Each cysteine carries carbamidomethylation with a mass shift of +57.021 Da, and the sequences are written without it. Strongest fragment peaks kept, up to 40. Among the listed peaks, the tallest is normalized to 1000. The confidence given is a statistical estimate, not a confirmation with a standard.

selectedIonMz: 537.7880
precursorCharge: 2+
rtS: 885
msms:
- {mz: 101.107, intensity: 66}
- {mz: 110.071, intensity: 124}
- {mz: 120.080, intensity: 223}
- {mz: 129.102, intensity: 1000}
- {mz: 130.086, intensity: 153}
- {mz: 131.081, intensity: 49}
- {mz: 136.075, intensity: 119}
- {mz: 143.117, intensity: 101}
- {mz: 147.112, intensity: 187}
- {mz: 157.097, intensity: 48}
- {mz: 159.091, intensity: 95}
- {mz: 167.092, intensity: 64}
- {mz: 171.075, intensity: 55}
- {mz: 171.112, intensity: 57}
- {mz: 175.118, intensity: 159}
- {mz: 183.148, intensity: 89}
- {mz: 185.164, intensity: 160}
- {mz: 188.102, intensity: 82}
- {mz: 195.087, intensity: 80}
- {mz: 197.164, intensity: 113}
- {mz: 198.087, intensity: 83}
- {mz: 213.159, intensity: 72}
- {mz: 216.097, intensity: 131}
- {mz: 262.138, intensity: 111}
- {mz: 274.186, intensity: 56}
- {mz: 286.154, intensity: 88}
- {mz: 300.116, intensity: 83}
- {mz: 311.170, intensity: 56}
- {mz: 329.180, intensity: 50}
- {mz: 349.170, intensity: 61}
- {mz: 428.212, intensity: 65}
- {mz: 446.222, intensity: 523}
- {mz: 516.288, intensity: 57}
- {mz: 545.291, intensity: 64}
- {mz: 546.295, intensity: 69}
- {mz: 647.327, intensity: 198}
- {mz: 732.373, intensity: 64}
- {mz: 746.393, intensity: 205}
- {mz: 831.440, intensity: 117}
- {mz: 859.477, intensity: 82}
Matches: {"NTLVMINNR": 0.99}
Calculated monoisotopic mass: 1073.5652 Da
Mass error: -3.5 ppm
Intensity explained: 21%
Cleavages seen: 5 of 8
Residues the ladder does not order: N1-T2, I6-N8
Labelled peaks:
y1 175.118
a2 188.102
b2-H2O 198.087
b2 216.097
b3-H2O 311.170
b3 329.180
y4 516.288
y5 647.327
y6 746.393
y7 859.477

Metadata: enzyme=trypsin. Fragmentation: HCD; instrument: Q Exactive HF.